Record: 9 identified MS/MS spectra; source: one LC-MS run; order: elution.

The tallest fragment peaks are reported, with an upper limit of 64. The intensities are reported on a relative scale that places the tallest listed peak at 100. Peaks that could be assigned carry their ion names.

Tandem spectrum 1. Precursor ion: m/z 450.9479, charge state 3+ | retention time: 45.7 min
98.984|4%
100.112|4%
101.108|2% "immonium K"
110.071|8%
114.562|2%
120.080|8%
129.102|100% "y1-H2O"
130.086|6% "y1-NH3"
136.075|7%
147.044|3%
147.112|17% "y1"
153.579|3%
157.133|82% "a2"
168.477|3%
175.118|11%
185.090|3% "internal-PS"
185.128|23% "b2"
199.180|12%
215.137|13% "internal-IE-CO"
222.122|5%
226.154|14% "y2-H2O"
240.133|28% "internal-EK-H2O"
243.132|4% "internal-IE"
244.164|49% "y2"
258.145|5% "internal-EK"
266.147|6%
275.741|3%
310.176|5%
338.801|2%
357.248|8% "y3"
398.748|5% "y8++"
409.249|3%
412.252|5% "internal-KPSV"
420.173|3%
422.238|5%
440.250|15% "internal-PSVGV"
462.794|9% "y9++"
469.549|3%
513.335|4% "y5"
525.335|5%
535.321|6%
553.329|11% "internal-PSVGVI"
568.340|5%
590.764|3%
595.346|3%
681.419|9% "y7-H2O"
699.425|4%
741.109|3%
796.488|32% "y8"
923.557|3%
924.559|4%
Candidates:
- ALIEKPSVGVIPK (confident)
Chemical formula: C63H111N15O17; Taxon: Nitrospira moscoviensis; Observed mass: 1349.822 Da; Residues the ladder does not order: A1-L2, I3-E4, P6-V8, G9-V10

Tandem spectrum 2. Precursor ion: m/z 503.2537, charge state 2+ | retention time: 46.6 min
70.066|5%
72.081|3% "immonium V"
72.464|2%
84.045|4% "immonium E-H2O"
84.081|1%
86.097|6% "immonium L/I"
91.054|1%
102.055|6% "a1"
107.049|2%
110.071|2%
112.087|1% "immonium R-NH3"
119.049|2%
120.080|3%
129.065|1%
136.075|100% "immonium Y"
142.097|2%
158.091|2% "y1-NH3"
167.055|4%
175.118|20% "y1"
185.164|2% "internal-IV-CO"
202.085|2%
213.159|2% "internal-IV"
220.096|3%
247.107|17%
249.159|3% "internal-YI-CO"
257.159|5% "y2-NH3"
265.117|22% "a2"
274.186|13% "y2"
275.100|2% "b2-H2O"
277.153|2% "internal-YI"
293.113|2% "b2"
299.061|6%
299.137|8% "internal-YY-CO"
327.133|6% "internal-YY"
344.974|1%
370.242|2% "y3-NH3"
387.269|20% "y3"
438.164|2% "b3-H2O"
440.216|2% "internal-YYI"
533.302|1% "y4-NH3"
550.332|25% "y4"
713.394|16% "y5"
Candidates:
- EYYYIVR (confident)
Chemical formula: C49H68N10O13; Taxon: Nitrospira moscoviensis; Observed mass: 1004.493 Da; Residues the ladder does not order: E1-Y2

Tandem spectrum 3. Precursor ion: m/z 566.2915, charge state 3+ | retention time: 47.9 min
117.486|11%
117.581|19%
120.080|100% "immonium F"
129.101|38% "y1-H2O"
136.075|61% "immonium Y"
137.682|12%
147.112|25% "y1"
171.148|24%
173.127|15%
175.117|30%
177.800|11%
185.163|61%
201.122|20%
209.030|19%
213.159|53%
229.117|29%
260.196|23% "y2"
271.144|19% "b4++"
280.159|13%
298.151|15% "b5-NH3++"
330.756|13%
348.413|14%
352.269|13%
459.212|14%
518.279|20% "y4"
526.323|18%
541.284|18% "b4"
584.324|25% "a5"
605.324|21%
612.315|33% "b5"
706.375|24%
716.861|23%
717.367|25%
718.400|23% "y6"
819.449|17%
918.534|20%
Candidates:
- QRQQAFGYTVEELK (fairly confident)
Chemical formula: C75H117N21O24; Taxon: Nitrospira moscoviensis; Observed mass: 1695.853 Da; Residues the ladder does not order: Q1-Q4, F6-Y8, T9-V10

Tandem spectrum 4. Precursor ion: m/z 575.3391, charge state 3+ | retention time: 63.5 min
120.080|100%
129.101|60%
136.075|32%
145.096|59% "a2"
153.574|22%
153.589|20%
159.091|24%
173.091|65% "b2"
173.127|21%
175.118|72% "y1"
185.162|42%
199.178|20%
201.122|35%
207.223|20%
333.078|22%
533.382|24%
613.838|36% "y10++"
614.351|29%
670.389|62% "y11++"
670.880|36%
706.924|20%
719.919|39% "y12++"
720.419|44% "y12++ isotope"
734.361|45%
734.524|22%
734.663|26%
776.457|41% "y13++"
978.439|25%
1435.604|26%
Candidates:
- TALVITENIRPVLER (fairly confident)
Chemical formula: C76H134N22O23; Taxon: Nitrospira moscoviensis; Observed mass: 1722.995 Da; Residues the ladder does not order: T1-A2, T6-E14

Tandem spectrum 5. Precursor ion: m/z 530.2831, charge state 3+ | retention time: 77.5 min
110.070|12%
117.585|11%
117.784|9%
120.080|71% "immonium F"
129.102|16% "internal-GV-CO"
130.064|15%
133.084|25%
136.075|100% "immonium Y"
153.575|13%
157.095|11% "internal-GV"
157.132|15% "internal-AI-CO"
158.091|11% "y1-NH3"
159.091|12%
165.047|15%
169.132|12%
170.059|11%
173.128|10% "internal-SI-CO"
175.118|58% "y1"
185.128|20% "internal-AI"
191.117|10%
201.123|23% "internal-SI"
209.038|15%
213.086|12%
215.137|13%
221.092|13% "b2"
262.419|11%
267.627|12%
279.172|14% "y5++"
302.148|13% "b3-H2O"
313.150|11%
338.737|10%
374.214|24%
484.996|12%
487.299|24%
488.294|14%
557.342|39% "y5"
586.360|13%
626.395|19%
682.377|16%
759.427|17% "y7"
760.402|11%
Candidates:
- YGVSIFYTTPTAIR (fairly confident)
Chemical formula: C75H113N17O21; Taxon: Nitrospira moscoviensis; Observed mass: 1587.827 Da; Residues the ladder does not order: Y1-G2, V3-Y7, P10-I13

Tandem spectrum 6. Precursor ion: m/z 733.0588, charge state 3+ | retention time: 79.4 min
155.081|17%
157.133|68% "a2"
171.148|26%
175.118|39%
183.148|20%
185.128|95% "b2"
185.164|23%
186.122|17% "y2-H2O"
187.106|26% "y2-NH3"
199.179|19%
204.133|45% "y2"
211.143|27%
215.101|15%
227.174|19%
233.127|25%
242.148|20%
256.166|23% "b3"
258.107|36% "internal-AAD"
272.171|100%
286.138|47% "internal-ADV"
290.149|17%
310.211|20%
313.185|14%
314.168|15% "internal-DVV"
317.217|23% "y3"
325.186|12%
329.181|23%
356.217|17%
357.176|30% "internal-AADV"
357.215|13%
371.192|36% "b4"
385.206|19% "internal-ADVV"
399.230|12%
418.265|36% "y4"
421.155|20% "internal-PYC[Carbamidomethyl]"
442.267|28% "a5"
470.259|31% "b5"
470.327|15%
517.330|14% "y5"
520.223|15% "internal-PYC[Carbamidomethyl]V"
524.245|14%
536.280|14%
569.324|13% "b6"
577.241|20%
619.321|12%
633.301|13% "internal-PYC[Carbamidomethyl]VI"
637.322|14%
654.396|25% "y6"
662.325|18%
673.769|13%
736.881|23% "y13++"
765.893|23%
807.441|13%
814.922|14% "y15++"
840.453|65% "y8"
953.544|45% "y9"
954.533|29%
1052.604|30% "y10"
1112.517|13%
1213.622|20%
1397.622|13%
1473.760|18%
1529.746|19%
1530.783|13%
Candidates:
- LAADVVVGPYC[Carbamidomethyl]VIGEHVTIGK (confident)
Chemical formula: C99H161N25O29S; Taxon: Nitrospira moscoviensis; Observed mass: 2196.155 Da; Residues the ladder does not order: L1-A2, V7-G8, P9-C11, G14-E15, G20-K21

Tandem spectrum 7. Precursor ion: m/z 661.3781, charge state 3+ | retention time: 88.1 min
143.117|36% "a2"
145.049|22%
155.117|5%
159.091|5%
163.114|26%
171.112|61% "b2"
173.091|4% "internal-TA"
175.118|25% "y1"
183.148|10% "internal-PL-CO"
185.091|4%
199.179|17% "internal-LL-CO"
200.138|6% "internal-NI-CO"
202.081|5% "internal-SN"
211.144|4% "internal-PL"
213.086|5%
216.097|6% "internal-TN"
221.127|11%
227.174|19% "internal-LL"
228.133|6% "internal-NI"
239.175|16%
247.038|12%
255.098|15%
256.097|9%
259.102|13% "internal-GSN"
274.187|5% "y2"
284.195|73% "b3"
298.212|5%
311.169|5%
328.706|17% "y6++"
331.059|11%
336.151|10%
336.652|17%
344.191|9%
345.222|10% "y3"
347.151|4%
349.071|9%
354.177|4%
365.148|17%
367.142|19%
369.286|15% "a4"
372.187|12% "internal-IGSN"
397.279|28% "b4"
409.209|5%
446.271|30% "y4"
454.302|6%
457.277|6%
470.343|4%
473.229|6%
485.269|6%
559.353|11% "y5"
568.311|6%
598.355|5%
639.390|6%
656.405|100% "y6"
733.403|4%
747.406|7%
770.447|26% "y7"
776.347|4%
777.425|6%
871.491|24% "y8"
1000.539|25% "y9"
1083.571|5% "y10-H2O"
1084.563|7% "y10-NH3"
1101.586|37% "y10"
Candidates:
- AVLLIGSNITETNPLTAVR (confident)
Chemical formula: C87H152N24O28; Taxon: Nitrospira moscoviensis; Observed mass: 1981.112 Da; Residues the ladder does not order: A1-V2, I5-I9

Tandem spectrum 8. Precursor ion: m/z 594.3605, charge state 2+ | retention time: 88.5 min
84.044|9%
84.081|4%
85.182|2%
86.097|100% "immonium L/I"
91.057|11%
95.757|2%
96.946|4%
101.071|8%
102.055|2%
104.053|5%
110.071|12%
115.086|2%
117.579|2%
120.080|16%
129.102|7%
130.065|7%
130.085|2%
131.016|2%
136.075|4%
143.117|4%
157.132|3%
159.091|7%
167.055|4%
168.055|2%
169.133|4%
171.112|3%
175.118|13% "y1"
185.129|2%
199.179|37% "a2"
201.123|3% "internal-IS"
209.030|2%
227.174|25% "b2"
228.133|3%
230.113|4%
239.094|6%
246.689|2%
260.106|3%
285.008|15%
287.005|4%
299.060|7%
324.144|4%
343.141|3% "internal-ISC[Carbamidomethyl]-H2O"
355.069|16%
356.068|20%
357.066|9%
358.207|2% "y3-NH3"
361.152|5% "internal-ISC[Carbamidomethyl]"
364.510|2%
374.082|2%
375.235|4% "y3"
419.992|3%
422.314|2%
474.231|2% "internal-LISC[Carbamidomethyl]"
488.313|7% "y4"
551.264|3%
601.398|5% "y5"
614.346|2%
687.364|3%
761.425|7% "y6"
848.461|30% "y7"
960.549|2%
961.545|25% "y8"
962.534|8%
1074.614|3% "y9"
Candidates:
- ILISC[Carbamidomethyl]LLSLR (confident)
Chemical formula: C53H98N14O14S; Taxon: Nitrospira moscoviensis; Observed mass: 1186.706 Da; Residues the ladder does not order: S8-L9

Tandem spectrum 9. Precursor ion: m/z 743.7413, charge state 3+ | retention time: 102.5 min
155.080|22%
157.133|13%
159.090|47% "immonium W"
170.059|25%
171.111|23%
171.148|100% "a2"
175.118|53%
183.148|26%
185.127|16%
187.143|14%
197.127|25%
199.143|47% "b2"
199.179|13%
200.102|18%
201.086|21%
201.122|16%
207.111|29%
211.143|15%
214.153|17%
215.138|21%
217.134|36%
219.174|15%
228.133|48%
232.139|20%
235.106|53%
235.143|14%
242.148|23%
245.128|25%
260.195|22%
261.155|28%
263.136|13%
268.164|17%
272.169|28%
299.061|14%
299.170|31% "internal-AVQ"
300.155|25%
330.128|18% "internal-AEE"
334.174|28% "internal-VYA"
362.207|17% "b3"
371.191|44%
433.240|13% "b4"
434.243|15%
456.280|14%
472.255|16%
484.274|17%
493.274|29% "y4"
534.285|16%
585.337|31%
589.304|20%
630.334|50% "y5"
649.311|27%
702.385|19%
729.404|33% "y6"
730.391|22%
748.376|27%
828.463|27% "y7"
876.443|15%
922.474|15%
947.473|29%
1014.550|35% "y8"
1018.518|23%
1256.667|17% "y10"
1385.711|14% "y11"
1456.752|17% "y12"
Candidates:
- VVYAVQLAEEIWVVHAFQK (fairly confident)
Chemical formula: C107H161N25O27; Taxon: Nitrospira moscoviensis; Observed mass: 2228.202 Da; Residues the ladder does not order: V5-L7, E10-I11, A16-K19

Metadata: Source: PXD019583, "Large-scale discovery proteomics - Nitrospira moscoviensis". Material from Nitrospira moscoviensis was analysed. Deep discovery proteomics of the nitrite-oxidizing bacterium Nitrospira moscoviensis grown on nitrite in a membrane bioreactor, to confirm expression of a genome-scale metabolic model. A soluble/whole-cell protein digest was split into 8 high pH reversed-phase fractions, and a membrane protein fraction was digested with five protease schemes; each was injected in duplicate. Sample conditions: run type: fraction series; strain: M-1; genome: NZ_CP011801.1; material: cells; medium: NOB mineral salts medium with nitrite; setting: membrane bioreactor, steady state; extract: soluble protein fraction, high pH reversed-phase fractionated; fraction: high pH fraction 8. For digestion, trypsin was used. The peptides were measured on Q Exactive.